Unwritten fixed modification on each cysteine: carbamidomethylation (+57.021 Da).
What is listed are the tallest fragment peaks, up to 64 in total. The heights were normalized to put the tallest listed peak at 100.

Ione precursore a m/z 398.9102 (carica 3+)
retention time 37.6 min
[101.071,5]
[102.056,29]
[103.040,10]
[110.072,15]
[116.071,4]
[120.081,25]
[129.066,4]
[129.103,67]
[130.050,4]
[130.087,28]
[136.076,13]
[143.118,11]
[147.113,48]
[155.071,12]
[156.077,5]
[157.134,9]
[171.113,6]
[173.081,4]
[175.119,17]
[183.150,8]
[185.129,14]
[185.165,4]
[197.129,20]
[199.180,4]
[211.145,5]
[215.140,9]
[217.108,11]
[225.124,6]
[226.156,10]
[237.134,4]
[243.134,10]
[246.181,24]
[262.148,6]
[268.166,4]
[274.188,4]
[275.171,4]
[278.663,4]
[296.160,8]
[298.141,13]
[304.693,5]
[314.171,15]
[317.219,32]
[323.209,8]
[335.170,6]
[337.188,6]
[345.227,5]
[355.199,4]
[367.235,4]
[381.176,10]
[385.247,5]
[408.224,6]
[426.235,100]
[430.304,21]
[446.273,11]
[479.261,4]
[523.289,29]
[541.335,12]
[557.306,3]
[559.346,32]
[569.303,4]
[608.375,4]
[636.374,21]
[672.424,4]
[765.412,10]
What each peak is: 426.235 [b4]; 129.103 [y1-H2O]; 147.113 [y1]; 559.346 [y5]; 317.219 [y3]; 523.289 [b5]; 102.056 [imm(E)]; 130.087 [y1-NH3]; 246.181 [y2]; 636.374 [b6]; 430.304 [y4]; 314.171 [EIA internal]; 185.129 [IA internal]; 298.141 [PEA internal]; 541.335 [y5-H2O]; 143.118 [AV-CO internal]; 243.134 [IE internal]; 226.156 [b2]; 765.412 [b7]; 215.140 [IE-CO internal]; 157.134 [IA-CO internal]; 296.160 [EIA-H2O internal]; 183.150 [PI-CO internal]; 262.148 [b5^2]; 225.124 [IE-H2O internal]; 171.113 [AV internal]; 408.224 [b4-H2O]; 337.188 [b3-H2O]; 211.145 [PI internal]; 385.247 [y7^2]; 355.199 [b3]; 672.424 [y6]; 608.375 [a6]
Leading candidate: KPEAPIEIAVK
Assignment confidence: 99%
Alternative assignments: none in contention
Modifications: none; Monoisotopic mass: 1193.7020 Da; Backbone bonds with an ion: 9 of 10; Stretches of unproven order: K1-P2

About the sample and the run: The enzyme used for digestion was trypsin. Instrument: Q Exactive; fragmentation: HCD.